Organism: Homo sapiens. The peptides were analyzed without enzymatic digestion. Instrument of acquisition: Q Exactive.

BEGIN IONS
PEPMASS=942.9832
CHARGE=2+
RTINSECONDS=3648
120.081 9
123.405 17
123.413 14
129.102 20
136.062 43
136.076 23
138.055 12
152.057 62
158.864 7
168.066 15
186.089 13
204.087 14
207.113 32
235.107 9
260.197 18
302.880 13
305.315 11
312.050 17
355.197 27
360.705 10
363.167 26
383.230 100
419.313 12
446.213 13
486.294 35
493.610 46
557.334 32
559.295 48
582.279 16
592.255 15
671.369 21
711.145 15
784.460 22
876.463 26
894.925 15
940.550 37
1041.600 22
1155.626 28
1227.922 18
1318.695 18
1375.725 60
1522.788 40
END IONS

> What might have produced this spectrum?
SFQFGYNTGVINAPEKI (0.99)

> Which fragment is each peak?
imm. F 120.081, imm. Y 136.076, int(NA) 186.089, a2 207.113, b2 235.107, y2 260.197, int(PEK) 355.197, b3 363.167, y4 486.294, y5 557.334, y6 671.369, y7 784.460, y9 940.550, y10 1041.600, y11 1155.626, y12 1318.695, y13 1375.725, y14 1522.788

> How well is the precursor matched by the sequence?
theoretical_mz=942.9782; error=+5.3 ppm.